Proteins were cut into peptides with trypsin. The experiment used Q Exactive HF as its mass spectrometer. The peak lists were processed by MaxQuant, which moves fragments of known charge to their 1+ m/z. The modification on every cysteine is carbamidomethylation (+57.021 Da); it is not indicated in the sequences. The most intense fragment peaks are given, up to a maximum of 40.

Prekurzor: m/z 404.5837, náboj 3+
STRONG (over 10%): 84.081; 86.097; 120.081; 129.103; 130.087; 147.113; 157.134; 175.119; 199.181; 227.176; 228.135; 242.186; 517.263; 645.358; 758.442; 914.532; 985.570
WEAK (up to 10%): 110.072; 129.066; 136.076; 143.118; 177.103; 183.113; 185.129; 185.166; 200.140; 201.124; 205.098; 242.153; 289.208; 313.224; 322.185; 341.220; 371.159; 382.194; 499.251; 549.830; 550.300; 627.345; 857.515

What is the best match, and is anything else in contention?
LLAGVLKPDGTK
P(correct): 99%

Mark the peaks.
147.113 y1; 517.263 y5; 645.358 y6; 758.442 y7; 857.515 y8; 914.532 y9; 985.570 y10; 549.830 y11^2+; 227.176 b2; 129.103 y1-H2O; 130.087 y1-NH3; 499.251 y5-H2O; 627.345 y6-H2O; 199.181 a2; 129.066 int AG; 157.134 int LA-CO; 185.129 int LA; 228.135 int AGV; 242.186 int LK; 341.220 int LAGV; 371.159 int PDGT; 84.081 immonium K-NH3; 86.097 immonium L/I

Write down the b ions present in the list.
b2.